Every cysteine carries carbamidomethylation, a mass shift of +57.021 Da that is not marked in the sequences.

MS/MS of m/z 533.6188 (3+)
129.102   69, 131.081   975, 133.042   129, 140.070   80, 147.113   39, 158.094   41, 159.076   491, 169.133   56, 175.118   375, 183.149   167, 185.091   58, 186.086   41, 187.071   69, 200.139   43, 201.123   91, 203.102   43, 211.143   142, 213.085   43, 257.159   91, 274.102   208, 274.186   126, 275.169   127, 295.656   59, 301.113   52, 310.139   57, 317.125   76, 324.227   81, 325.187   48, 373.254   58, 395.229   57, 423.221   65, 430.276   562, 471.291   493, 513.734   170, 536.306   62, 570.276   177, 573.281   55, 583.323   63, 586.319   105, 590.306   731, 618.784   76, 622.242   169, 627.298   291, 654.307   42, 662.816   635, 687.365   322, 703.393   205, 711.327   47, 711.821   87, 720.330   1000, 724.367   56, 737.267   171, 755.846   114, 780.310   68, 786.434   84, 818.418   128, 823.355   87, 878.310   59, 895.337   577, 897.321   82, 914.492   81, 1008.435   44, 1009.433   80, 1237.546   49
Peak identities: 147.113 is y1 +K, 275.169 is y3 +GA, 471.291 is y5 +PV, 586.319 is y6 +D, 687.365 is y7 +T, 786.434 is y8 +V, 914.492 is y10 +GA, 129.102 is y1-H2O, 200.139 is y2-H2O, 201.123 is y2-NH3, 257.159 is y3-H2O, 213.085 is b2-H2O, 310.139 is b3-H2O, 423.221 is b4-H2O, 536.306 is b5-H2O, 724.367 is b7-H2O, 203.102 is a2
What it could be:
  ETPIIMGAVTDPVGAK	90%
Calculated mass: 1597.8385 Da | Precursor mass error: -2.5 ppm | Intensity explained: 17% | Protein: ABC transporter substrate-binding protein (IGS65_001420, A0AAX1K2Z9) | Position in protein: 119-134 | Organism: Streptococcus mutans | Observed mass: 1597.835 Da

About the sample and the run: In terms of species, the sample is from Streptococcus mutans serotype C. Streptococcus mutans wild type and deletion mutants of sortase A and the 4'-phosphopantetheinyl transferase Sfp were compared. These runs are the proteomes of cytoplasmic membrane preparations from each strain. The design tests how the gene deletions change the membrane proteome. Recorded for this sample: material: cytoplasmic membrane; medium: Terleckyj defined medium; genotype: srtA deletion. Peptides were produced with trypsin as the protease. Measured on Q Exactive HF.